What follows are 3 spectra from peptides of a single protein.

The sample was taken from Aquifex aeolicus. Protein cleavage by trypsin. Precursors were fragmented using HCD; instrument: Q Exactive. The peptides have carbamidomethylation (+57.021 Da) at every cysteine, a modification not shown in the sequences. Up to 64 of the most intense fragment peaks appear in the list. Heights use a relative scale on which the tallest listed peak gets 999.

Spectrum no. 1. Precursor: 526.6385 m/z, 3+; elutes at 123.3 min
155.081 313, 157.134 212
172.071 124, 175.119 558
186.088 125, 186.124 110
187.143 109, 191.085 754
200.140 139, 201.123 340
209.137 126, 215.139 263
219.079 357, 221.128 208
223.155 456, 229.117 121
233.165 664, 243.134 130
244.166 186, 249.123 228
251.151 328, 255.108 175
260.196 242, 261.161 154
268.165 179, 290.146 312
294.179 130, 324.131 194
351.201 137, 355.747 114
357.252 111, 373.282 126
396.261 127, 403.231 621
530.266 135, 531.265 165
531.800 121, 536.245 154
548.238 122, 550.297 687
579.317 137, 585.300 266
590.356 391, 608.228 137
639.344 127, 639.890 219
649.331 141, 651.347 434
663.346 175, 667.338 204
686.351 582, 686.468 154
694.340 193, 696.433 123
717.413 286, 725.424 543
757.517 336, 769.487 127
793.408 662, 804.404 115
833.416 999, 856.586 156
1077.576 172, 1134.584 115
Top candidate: GAGNVGEHVASLILLK
Match confidence: 99%
Interpreted peaks: b3 = 186.088, y3++ = 187.143, y2 = 260.196, y3 = 373.282, y11++ = 590.356, y12++ = 639.890, b14-NH3++ = 651.347, y14++ = 725.424, y7 = 757.517, y8 = 856.586

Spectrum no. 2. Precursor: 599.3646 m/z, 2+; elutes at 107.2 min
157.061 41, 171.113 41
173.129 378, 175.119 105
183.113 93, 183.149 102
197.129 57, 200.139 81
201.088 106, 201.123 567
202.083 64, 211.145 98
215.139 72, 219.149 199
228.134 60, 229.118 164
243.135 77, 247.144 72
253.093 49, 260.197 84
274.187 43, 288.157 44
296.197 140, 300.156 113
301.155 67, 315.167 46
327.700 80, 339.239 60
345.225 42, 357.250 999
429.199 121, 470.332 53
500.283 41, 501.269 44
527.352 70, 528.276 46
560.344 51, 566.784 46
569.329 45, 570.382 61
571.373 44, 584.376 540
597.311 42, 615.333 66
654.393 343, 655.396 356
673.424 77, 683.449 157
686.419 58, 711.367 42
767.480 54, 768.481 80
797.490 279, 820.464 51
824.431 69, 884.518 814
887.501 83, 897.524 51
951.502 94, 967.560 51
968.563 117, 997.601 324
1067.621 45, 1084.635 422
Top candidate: ISISNVGGIPLK
Match confidence: 99%
Interpreted peaks: int. GI = 171.113, a2 = 173.129, b2-H2O = 183.113, int. IP-CO = 183.149, b2 = 201.123, int. SN = 202.083, int. IP = 211.145, int. GGI = 228.134, y2 = 260.197, int. SIS = 288.157, b3-H2O = 296.197, int. ISN = 315.167, y3-H2O = 339.239, y3 = 357.250, y4 = 470.332, y5 = 527.352, y6 = 584.376, y7 = 683.449, b8-NH3 = 711.367, y8 = 797.490, y9 = 884.518, y10 = 997.601, y11-NH3 = 1067.621, y11 = 1084.635

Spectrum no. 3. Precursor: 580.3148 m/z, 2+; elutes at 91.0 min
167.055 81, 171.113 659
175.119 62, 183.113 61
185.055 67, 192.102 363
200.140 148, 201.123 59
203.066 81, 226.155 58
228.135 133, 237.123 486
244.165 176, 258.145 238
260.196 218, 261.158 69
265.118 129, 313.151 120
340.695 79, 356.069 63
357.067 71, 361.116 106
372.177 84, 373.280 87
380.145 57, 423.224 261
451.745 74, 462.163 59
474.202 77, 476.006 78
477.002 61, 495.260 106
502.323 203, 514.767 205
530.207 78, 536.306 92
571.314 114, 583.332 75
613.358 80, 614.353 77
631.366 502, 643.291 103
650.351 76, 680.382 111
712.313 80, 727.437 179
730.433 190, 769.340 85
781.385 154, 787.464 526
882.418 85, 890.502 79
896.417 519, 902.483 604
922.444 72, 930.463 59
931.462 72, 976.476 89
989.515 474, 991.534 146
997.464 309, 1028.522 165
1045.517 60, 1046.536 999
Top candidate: LGSN[Deamidated]GVEEIIK
Match confidence: 99%
Interpreted peaks: b2 = 171.113, int. SN[Deamidated]-H2O = 185.055, int. SN[Deamidated] = 203.066, b3 = 258.145, y2 = 260.196, int. EEI = 372.177, y3 = 373.280, y8++ = 451.745, y9++ = 495.260, y4 = 502.323, y10-H2O++ = 514.767, parent-H2O++ = 571.314, y5-H2O = 613.358, y5 = 631.366, y6 = 730.433, b8-H2O = 769.340, b9-H2O = 882.418, y8 = 902.483, y9 = 989.515, y10-H2O = 1028.522, y10 = 1046.536

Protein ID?
Malate dehydrogenase 1 (mdh1, O67655).

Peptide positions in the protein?
GAGNVGEHVASLILLK (11-26), ISISNVGGIPLK (198-209), LGSNGVEEIIK (289-299).

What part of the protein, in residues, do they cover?
The coverage comes to 39 of 335 residues, or 12%.